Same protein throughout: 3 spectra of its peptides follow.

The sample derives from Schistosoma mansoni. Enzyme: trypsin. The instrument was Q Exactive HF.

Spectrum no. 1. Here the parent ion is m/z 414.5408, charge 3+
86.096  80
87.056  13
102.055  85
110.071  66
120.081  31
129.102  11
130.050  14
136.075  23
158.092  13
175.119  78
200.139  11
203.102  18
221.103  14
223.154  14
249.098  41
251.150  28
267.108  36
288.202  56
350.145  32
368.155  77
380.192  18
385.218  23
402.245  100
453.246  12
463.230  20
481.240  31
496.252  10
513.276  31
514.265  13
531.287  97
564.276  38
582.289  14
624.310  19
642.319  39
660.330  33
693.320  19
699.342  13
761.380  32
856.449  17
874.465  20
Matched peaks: y1+ 175.12, y2+ 288.20, y3+ 402.25, y4+ 531.29, y5+ 660.33, y6+ 761.38, y7+ 874.47, b3+ 368.16, b4+ 481.24, b5+ 582.29, y1-NH3+ 158.09, y3-NH3+ 385.22, y4-H2O+ 513.28, y4-NH3+ 514.27, y5-H2O+ 642.32, y7-H2O+ 856.45, b3-H2O+ 350.15, b4-H2O+ 463.23, b5-H2O+ 564.28, b6-H2O+ 693.32, a2+ 203.10, a4+ 453.25, HL-CO internal 223.15, EH-H2O internal 249.10, HL internal 251.15, EH internal 267.11, EHL internal 380.19, Imm-L/I 86.10, Imm-N 87.06, Imm-E 102.06, Imm-H 110.07
Candidates, best first:
1. TEHLTEENLR, secure, 99%

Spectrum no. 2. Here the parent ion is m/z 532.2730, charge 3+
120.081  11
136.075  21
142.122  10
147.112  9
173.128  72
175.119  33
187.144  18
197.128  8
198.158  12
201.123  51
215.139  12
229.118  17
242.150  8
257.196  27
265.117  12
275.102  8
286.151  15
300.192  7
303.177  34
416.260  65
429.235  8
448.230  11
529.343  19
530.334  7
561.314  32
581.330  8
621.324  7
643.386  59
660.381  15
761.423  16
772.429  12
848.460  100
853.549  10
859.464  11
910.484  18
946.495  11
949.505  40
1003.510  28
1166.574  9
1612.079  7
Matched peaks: y1+ 175.12, y2+ 303.18, y3+ 416.26, y4+ 529.34, y5+ 643.39, y6+ 772.43, y7+ 859.46, y8+ 946.50, y9+ 1003.51, y10+ 1166.57, b2+ 201.12, b3+ 300.19, b4+ 429.24, y2-NH3+ 286.15, a2+ 173.13, VE internal 229.12, IQ internal 242.15, Imm-Y 136.08
Candidates, best first:
1. SLVEYGSSENLIQR, secure, 99%
Probable second peptide in the scan: ITSTVLSWR, 2+, precursor 531.80. Ions: b2+ 215.14, y3+ 448.23, y4+ 561.31, y5+ 660.38, y7+ 848.46, y8+ 949.51

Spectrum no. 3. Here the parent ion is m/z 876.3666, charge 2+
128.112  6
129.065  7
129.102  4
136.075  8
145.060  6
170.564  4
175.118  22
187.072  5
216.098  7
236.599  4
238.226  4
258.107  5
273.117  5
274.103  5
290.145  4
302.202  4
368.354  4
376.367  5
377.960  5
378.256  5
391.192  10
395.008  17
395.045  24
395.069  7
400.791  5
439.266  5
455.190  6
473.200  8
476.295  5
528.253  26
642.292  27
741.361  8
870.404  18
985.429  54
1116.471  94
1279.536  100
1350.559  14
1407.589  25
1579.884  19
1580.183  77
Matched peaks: y1+ 175.12, y2+ 290.15, y3+ 391.19, y4+ 528.25, y5+ 642.29, y6+ 741.36, y7+ 870.40, y8+ 985.43, y9+ 1116.47, y10+ 1279.54, y11+ 1350.56, y12+ 1407.59, b2+ 129.07, b3+ 258.11, b6+ 473.20, y2-NH3+ 273.12, b6-H2O+ 455.19, SG internal 145.06, GE internal 187.07, SGA internal 216.10, GES internal 274.10, Imm-Y 136.08
Candidates, best first:
1. AGESGAYMDEVNHTDR, secure, 99%

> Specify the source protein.
ANK_REP_REGION domain-containing protein (A0A3Q0KJ74).

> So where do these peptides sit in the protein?
AGESGAYMDEVNHTDR (182-197), TEHLTEENLR (302-311), SLVEYGSSENLIQR (587-600).

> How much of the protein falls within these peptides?
40 of the 685 residues, or 6%.